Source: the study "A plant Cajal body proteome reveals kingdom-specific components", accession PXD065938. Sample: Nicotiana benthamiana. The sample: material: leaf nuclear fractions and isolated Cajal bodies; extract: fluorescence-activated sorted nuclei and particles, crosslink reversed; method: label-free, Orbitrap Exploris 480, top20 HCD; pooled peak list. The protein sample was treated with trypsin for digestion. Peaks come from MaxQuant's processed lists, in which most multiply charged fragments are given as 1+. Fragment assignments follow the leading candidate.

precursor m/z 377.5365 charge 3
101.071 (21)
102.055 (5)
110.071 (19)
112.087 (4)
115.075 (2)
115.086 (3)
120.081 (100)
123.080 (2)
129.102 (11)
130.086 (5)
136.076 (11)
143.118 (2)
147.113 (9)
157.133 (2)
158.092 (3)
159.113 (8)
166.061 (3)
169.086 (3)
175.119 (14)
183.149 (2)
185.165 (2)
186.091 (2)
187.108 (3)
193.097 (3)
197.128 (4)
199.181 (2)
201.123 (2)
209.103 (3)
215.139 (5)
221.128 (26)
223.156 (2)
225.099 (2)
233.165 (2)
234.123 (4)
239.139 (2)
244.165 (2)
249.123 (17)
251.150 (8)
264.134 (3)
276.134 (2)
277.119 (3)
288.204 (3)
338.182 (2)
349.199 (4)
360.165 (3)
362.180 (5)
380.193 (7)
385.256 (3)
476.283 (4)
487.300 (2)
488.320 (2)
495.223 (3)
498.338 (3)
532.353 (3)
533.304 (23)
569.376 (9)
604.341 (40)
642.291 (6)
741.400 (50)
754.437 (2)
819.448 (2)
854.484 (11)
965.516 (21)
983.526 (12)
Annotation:
- 102.055: immonium E
- 110.071: immonium H
- 112.087: immonium R-17
- 120.081: immonium F
- 158.092: y1-17
- 175.119: y1
- 197.128: int(TL-18)
- 209.103: int(HA)
- 215.139: int(TL)
- 223.156: int(LH-28)
- 249.123: a2
- 251.150: int(LH)
- 264.134: b4(2+)
- 277.119: b2
- 288.204: y2
- 362.180: int(ELH-18)
- 380.193: int(ELH)
- 476.283: y4
- 533.304: y5
- 604.341: y6
- 741.400: y7
- 854.484: y8
- 965.516: y9-18
- 983.526: y9
Best candidate: FELHAGSTLR (almost certain, 99%)
Mods: none | Theoretical neutral mass: 1129.5880 Da | Matched intensity: 67% | Measured neutral mass: 1129.588 Da